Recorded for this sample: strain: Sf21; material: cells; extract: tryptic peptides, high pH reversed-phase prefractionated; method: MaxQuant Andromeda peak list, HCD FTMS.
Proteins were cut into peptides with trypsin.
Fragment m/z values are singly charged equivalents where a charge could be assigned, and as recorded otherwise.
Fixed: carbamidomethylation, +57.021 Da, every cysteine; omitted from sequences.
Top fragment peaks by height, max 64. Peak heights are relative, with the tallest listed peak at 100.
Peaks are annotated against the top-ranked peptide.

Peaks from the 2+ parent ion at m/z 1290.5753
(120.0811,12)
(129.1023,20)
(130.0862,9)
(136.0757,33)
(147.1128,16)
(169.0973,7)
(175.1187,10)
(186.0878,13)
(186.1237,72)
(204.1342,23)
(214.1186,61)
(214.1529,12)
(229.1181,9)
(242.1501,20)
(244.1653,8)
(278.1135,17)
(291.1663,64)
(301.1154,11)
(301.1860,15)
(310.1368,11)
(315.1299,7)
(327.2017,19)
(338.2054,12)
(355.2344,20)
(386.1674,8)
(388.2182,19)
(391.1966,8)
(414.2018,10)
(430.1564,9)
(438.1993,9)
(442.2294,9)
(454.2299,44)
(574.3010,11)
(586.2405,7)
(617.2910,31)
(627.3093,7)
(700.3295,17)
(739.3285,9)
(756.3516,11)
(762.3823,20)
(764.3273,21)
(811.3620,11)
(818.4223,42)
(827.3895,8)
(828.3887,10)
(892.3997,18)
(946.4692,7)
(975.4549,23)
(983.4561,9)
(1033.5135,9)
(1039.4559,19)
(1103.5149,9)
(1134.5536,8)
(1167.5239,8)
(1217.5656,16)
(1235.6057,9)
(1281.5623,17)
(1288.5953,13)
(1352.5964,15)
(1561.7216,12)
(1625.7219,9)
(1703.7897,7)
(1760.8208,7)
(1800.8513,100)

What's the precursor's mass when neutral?
2579.136 Da, the result of (m/z minus 1.00728) times 2.

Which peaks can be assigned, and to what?
y1 at 147.11 | y2 at 204.13 | y3 at 291.17 | y4 at 454.23 | y5 at 617.29 | y6 at 764.33 | y8 at 1039.46 | y9 at 1167.52 | y10 at 1281.56 | y11 at 1352.60 | y13 at 1625.72 | b2 at 214.12 | b3 at 327.20 | b4 at 442.23 | b6 at 627.31 | b7 at 756.35 | b8 at 827.39 | y1-H2O at 129.10 | y1-NH3 at 130.09 | y6-CH4SO at 700.33 | y7-CH4SO at 828.39 | y8-CH4SO at 975.45 | y9-CH4SO at 1103.51 | y10-CH4SO at 1217.57 | y11-CH4SO at 1288.60 | b7-NH3 at 739.33 | a2 at 186.12 | internal GQ at 186.09 | internal LD at 229.12 | internal DGQ at 301.12 | internal GQE at 315.13 | internal GQEA at 386.17 | internal LDGQ at 414.20 | internal DGQE at 430.16 | immonium F at 120.08 | immonium Y at 136.08

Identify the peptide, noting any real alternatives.
- NVLDGQEAQCLANQFQM[+15.9949]YYSGK (confidence 99%)

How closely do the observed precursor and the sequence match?
The calculated m/z is 1290.5783, so the error is -2.3 ppm.